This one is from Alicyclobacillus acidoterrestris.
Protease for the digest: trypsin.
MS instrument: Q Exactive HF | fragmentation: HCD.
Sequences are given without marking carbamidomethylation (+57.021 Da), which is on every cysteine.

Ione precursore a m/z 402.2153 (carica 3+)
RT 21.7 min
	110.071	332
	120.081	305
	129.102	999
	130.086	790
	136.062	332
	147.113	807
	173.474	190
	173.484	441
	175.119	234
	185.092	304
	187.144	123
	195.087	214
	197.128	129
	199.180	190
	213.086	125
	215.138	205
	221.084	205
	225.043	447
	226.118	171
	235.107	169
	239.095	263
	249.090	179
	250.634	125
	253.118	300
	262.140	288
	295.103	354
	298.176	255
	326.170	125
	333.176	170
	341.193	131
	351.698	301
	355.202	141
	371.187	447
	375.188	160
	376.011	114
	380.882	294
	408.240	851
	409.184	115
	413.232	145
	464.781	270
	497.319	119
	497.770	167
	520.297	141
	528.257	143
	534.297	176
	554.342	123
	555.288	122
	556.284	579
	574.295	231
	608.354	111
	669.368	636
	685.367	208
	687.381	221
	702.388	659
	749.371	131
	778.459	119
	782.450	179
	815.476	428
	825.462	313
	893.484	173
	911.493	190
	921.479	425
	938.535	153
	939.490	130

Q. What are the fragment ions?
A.
147.113: y1 +K
262.140: y2 +D
333.176: y3 +A
702.388: y6 +NRV
351.698: y6(2+)
815.476: y7 +I
408.240: y7(2+)
464.781: y8(2+) +L
129.102: y1-H2O
130.086: y1-NH3
685.367: y6-NH3
520.297: y9-H2O(2+)
213.086: b2-CH4SO
326.170: b3-CH4SO
249.090: a2
380.882: p-CH4SO(3+)
497.319: internal LINR

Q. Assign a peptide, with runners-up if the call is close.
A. M(+15.99)ELINRVADK, very strong, 99%

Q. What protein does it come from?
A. HU family DNA-binding protein (K1I37_01380, A0A9E6ZJ73), residues 29 to 38.

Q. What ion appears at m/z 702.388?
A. For m/z 702.388, the assignment is y6: the last 6 residues (NRVADK), charge 1+.